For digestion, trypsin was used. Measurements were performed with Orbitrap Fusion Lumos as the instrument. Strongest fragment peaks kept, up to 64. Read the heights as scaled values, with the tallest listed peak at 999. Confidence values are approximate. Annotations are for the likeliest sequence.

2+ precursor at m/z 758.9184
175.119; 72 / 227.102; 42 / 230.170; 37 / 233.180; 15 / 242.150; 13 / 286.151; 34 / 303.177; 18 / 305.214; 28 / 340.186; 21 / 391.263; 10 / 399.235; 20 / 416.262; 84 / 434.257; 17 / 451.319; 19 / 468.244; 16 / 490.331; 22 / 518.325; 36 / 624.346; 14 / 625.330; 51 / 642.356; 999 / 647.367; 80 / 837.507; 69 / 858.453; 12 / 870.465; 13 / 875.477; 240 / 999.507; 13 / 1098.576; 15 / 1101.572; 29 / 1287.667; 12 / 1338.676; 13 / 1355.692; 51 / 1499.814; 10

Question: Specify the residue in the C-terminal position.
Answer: It is arginine (R).

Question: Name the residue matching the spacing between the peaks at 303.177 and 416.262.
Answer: The separation is 113.085, consistent with leucine or isoleucine (L/I) at residue mass 113.084.

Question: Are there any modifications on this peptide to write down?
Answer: Yes, namely a TMTpro tag on the N-terminus.

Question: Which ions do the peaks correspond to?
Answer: y(1) = 175.119, y(2) = 303.177, y(3) = 416.262, y(5) = 642.356, y(7) = 870.465, y(8) = 999.507, y(9) = 1098.576, b(2) = 518.325, b(3) = 647.367, b(5) = 875.477, b(7) = 1101.572, y(2)-NH3 = 286.151, y(3)-NH3 = 399.235, y(5)-H2O = 624.346, y(5)-NH3 = 625.330, b(5)-NH3 = 858.453, a(1) = 391.263, a(2) = 490.331, PE internal = 227.102, IQ internal = 242.150, PEI internal = 340.186, PEIQ internal = 468.244, whole tag = 305.214

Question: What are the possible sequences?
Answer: [TMTpro]-NVEIDPEIQR (99%)

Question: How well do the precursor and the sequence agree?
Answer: Since the calculated m/z is 758.9182, the error works out to +0.3 ppm.

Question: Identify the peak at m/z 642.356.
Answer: The m/z 642.356 peak is y(5), meaning the last 5 residues (PEIQR), charge 1+.

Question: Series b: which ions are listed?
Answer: b2, b3, b5 and b7.

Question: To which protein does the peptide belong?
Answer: Keratin, type II cytoskeletal 79 (Krt79, Q8VED5), residues 125 to 134.